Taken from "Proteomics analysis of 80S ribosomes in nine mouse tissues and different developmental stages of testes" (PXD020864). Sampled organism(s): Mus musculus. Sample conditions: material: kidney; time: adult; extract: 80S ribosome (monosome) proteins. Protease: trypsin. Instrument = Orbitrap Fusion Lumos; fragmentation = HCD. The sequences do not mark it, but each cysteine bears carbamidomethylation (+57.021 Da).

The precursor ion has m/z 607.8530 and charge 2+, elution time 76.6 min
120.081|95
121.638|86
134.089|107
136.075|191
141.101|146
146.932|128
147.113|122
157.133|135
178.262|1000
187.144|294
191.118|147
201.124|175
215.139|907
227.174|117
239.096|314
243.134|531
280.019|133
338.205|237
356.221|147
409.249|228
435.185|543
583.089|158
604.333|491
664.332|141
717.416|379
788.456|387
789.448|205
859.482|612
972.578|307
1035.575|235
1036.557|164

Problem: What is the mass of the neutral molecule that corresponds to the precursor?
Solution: Neutral mass = 2 × (m/z − 1.00728) = 1213.691 Da.

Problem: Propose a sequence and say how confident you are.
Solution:
1. EILAAIAADLSK 99%

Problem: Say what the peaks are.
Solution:
| m/z | ion |
|---|---|
| 147.113 | y(1) |
| 201.124 | internal LS |
| 215.139 | a(2) |
| 243.134 | b(2) |
| 338.205 | b(3)-H2O |
| 356.221 | b(3) |
| 409.249 | b(4)-H2O |
| 604.333 | y(6) |
| 717.416 | y(7) |
| 788.456 | y(8) |
| 859.482 | y(9) |
| 972.578 | y(10) |

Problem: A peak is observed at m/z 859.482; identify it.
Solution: Ion: y(9). m/z: 859.482. Corresponds to the last 9 residues (AAIAADLSK), charge 1+.

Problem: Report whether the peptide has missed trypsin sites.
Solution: None present.

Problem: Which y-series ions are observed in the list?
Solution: y1, y6, y7, y8, y9 and y10.

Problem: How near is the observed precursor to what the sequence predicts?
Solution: Referenced to the computed m/z of 607.8532, the error is -0.3 ppm.